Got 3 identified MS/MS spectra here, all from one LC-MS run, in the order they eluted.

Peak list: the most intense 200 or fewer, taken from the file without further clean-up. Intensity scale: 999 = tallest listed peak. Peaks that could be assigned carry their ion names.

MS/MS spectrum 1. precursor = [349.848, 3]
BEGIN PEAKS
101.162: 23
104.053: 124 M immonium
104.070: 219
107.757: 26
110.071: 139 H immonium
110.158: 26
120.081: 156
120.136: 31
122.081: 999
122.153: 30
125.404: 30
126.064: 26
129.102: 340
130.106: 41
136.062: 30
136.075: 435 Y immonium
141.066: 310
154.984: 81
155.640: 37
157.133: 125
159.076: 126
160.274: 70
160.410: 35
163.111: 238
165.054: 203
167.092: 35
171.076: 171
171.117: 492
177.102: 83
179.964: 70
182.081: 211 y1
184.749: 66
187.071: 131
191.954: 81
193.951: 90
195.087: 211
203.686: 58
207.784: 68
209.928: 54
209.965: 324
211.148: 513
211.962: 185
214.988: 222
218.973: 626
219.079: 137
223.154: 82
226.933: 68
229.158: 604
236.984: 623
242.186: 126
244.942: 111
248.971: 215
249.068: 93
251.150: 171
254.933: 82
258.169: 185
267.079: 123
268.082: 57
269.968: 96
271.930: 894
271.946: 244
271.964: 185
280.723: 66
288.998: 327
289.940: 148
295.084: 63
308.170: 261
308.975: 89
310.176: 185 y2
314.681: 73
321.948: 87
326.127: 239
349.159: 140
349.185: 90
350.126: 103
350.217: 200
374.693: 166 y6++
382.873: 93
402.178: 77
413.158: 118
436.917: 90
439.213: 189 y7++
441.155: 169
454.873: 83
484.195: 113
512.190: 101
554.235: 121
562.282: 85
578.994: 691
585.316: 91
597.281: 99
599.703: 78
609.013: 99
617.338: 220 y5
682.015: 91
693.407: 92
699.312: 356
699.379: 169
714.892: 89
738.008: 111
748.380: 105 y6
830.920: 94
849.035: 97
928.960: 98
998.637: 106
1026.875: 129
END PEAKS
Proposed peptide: VAEMLGHKY (probable, 90%)

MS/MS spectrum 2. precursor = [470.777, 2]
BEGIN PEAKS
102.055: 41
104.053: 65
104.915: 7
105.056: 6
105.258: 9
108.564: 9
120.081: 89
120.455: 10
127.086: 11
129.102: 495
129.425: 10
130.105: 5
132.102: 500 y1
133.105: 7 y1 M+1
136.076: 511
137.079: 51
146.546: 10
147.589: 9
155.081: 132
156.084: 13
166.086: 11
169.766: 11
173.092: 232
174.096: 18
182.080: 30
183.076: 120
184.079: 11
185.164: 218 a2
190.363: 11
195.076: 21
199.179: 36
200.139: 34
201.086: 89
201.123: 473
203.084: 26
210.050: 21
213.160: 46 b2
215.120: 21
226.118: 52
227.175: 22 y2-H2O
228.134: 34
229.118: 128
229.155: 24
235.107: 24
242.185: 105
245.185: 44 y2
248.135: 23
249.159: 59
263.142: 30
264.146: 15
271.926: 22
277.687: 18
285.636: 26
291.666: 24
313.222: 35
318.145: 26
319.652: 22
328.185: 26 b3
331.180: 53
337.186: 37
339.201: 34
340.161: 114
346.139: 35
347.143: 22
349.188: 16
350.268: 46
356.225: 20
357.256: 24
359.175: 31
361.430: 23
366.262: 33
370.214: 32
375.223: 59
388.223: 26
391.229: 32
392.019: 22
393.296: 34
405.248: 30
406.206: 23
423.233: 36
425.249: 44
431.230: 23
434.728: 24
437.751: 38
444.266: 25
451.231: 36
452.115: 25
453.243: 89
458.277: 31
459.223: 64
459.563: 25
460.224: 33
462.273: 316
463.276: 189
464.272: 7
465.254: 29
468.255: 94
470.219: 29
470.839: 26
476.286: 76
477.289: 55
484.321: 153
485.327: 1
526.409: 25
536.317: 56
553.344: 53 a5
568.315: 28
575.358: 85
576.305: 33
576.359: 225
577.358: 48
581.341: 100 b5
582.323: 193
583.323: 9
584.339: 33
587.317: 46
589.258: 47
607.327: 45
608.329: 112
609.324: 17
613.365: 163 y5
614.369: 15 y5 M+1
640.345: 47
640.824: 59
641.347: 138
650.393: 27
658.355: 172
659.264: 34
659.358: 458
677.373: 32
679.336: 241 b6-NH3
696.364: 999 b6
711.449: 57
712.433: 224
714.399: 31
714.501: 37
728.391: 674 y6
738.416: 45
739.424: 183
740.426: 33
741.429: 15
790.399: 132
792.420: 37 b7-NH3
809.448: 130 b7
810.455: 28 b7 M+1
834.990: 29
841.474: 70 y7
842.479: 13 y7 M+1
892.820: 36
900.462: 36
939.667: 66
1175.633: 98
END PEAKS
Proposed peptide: VLDPRDII (probable, 90%)

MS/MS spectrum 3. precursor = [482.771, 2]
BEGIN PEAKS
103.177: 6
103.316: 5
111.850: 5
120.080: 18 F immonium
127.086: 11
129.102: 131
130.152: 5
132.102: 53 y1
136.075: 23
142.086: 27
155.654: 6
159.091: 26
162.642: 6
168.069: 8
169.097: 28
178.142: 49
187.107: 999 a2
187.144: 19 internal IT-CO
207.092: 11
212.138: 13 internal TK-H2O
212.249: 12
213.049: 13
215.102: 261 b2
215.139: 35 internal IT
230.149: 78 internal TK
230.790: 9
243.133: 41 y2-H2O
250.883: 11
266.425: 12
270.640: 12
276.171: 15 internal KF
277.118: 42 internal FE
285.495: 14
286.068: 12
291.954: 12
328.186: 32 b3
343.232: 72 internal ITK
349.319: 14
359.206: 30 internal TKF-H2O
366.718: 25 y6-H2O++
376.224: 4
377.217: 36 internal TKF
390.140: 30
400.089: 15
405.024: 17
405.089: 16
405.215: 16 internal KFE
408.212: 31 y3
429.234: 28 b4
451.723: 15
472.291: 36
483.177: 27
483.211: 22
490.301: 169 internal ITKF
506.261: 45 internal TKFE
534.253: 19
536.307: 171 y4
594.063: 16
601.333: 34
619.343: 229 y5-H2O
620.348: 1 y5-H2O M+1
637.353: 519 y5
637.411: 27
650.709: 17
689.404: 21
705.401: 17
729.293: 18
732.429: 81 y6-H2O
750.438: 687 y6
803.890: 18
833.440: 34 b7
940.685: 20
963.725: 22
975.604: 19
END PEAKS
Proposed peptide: DVITKFEL (probable, 90%)

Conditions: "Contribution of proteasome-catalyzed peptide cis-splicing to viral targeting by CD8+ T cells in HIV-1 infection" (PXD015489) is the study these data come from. The analysed material came from Homo sapiens. Sample details: strain: C8166; material: T cell line cells; treatment: HIV-1 IIIB infection; extract: HLA class I-bound peptides (W6/32 immunoprecipitation). Measurement was carried out with no protease digestion. The instrument was Orbitrap Fusion Lumos.